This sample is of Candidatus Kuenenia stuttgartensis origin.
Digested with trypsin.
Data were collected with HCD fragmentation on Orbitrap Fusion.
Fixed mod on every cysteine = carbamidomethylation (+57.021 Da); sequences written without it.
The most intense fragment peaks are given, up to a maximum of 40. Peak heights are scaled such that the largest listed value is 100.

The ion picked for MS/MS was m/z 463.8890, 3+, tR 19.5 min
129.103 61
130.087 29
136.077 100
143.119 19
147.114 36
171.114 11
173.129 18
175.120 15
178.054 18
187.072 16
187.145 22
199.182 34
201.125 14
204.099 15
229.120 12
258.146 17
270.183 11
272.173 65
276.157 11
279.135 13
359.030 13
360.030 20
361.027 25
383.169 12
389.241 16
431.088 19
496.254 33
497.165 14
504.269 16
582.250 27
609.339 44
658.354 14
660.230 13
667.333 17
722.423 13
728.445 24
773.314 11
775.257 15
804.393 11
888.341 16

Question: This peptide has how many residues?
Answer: 11 residues.

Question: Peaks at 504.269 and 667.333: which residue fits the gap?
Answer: Measured gap 163.064 versus residue mass 163.063: a match to tyrosine (Y).

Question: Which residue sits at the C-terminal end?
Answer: Lysine, K.

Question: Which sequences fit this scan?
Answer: {"ILDEDHYDLEK": "99%"}

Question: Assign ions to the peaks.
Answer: 136.077: imm. Y | 129.103: y1-H2O | 147.114: y1 | 199.182: a2 | 130.087: y1-NH3 | 582.250: y9++ | 258.146: y2-H2O | 667.333: y5 | 389.241: y3 | 504.269: y4 | 497.165: internal DEDH | 804.393: y6 | 276.157: y2

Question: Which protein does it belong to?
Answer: Lon protease (lon, Q1PXW3, Kuenenia stuttgartiensis), residues 345 to 355.

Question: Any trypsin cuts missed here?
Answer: Zero missed sites.